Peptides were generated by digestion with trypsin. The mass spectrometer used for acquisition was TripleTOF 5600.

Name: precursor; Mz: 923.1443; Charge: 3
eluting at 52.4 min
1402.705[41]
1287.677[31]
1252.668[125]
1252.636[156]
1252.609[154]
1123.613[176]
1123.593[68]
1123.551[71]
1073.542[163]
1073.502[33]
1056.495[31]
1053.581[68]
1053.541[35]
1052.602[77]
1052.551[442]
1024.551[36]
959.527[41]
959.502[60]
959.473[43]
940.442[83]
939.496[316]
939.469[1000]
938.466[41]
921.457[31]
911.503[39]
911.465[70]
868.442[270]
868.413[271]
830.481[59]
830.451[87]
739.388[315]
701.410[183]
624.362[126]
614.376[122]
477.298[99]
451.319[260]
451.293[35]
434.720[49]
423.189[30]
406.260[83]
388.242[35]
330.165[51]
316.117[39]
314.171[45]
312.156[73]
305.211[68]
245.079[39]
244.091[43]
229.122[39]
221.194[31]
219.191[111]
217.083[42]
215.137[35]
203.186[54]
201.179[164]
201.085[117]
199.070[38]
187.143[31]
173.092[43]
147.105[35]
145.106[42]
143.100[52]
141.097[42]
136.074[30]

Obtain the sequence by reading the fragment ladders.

The precursor m/z of 923.1443 at charge 3+ translates to a neutral mass of 2766.411 Da.

For the y series, read from the C-terminus and start from water plus a proton (19.018):
y1 451.319: +432.301 = K(+304.21)
y2 614.376: +163.057 = Y
y3 701.410: +87.034 = S
y4 830.451: +129.041 = E
y5 959.502: +129.051 = E
y6 1073.542: +114.040 = N
y8 1287.677: +214.135 = a gap (could be L/I + T, in either order)
y9 1402.705: +115.028 = D
Delta mass, final y ion to intact peptide (MH+): 1364.71 = a gap (residues unknown)

The b series goes from the N-terminus, and its starting value is a proton (1.007):
b1 406.260: +405.253 = T with the terminal +304.21
b2 477.298: +71.038 = A
b3 624.362: +147.064 = F
b4 739.388: +115.026 = D
b5 868.442: +129.054 = E
b6 939.469: +71.027 = A
b7 1052.551: +113.082 = L/I
b8 1123.593: +71.042 = A
b9 1252.636: +129.043 = E

From b 1252.636, y 1402.705 and the neutral mass: 113.08 = L/I

Partial sequence: [iTRAQ8plex]-TAFDEALAELD<gap 214.135>NEESYK[iTRAQ8plex]. Leu and Ile weigh the same, so both are written L.

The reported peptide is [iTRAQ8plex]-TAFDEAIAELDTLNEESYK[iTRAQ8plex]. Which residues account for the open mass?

TL accounts for the 214.135 gap (calc. 214.132).
Its calculated mass is 2766.406 Da, and the precursor gives 2766.411.

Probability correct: 99%
Interpreted peaks: {"136.074": "imm(Y)", "173.092": "int EA-CO", "187.143": "int TL-CO", "199.070": "int DT-H2O", "201.085": "int EA", "215.137": "int TL", "217.083": "int DT", "244.091": "int NE", "245.079": "int DE", "305.211": "cleaved tag", "312.156": "int LDT-H2O", "314.171": "int EAI", "330.165": "int LDT", "406.260": "b1+", "451.319": "y1+", "477.298": "b2+", "614.376": "y2+", "624.362": "b3+", "701.410": "y3+", "739.388": "b4+", "830.451": "y4+", "868.442": "b5+", "921.457": "b6-H2O+", "939.469": "b6+", "959.502": "y5+", "1052.551": "b7+", "1056.495": "y6-NH3+", "1073.542": "y6+", "1123.593": "b8+", "1252.636": "b9+", "1287.677": "y8+", "1402.705": "y9+"}